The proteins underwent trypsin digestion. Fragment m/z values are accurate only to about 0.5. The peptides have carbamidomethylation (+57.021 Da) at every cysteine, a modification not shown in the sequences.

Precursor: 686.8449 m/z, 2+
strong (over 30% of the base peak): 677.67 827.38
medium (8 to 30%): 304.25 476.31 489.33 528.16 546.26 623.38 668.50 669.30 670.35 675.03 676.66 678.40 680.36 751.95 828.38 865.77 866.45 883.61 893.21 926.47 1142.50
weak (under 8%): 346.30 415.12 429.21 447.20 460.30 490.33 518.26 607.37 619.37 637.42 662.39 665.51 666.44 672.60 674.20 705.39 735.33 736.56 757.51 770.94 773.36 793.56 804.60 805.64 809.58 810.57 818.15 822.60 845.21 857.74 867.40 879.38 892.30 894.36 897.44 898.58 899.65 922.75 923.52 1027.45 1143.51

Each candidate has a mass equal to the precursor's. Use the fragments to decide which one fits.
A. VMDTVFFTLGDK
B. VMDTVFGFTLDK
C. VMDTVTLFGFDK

B

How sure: 0.99
What each peak is: 476.31 (y4), 623.38 (y5), 680.36 (y6), 827.38 (y7), 926.47 (y8), 1027.45 (y9), 1142.50 (y10), 637.42 (y11++), 447.20 (b4), 546.26 (b5), 897.44 (b8), 662.39 (y6-H2O), 429.21 (b4-H2O), 528.16 (b5-H2O), 879.38 (b8-H2O), 518.26 (a5), 677.67 (precursor-H2O++), 828.38 (y7 13C), 1143.51 (y10 13C)